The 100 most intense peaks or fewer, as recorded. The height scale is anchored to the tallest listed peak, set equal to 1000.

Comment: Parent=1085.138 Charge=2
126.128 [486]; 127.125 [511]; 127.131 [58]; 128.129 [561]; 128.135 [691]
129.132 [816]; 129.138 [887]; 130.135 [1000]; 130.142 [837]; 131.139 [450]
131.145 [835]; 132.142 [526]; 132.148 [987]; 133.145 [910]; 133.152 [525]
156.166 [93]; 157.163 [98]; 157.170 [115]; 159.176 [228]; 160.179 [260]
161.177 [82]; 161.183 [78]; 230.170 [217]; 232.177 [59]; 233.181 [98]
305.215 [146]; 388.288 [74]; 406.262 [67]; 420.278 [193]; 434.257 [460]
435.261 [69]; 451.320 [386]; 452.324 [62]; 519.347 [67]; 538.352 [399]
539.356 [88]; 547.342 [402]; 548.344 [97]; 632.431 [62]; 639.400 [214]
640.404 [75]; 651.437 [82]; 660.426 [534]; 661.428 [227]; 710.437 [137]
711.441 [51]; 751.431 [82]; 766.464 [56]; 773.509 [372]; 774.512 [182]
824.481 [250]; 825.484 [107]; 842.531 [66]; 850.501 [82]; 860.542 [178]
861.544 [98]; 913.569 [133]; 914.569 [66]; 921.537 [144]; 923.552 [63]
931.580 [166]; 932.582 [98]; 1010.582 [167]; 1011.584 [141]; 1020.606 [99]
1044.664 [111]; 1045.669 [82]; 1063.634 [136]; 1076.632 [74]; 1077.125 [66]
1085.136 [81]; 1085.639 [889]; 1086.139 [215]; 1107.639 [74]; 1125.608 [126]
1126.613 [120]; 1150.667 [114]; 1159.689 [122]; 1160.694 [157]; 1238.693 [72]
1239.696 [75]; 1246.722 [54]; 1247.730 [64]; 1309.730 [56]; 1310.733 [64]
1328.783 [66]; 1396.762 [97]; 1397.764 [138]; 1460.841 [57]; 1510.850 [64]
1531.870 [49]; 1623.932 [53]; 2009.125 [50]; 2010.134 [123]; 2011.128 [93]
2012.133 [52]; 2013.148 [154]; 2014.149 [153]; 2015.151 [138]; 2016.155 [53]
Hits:
* [+304.2071]-ELLLSAIDSVNATSK[+304.2071] [high]
Modified residues: a TMTpro tag on the N-terminus and a TMTpro tag on K15; Explained intensity: 79%; Bond coverage: 14 of 14; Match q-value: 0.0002; Protein's organism: Homo sapiens
Ions assigned: 126.128 reporter ion, 127.125 reporter ion, 127.131 reporter ion, 128.129 reporter ion, 128.135 reporter ion, 129.132 reporter ion, 129.138 reporter ion, 130.135 reporter ion, 130.142 reporter ion, 131.139 reporter ion, 131.145 reporter ion, 132.142 reporter ion, 132.148 reporter ion, 133.145 reporter ion, 133.152 reporter ion, 305.215 cleaved tag, 406.262 a1, 434.257 b1, 435.261 b1+i, 451.320 y1, 452.324 y1+i, 519.347 a2, 538.352 y2, 539.356 y2+i, 547.342 b2, 548.344 b2+i, 632.431 a3, 639.400 y3, 640.404 y3+i, 660.426 b3, 661.428 b3+i, 710.437 y4, 711.441 y4+i, 773.509 b4, 774.512 b4+i, 824.481 y5, 825.484 y5+i, 842.531 b5-H2O, 860.542 b5, 861.544 b5+i, 913.569 b6-H2O, 914.569 b6-H2O+i, 923.552 y6, 931.580 b6, 932.582 b6+i, 1010.582 y7, 1011.584 y7+i, 1044.664 b7, 1045.669 b7+i, 1076.632 prec-NH3(2+), 1077.125 prec-NH3(2+)+i, 1085.136 prec(2+), 1125.608 y8, 1126.613 y8+i, 1159.689 b8, 1160.694 b8+i, 1238.693 y9, 1239.696 y9+i, 1246.722 b9, 1247.730 b9+i, 1309.730 y10, 1310.733 y10+i, 1396.762 y11, 1397.764 y11+i

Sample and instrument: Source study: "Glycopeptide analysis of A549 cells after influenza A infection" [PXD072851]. Experimental condition: organism: Homo sapiens; influenza A virus; strain: A549; material: cells; fraction: F13. The proteins underwent trypsin digestion. The experiment used HCD for fragmentation.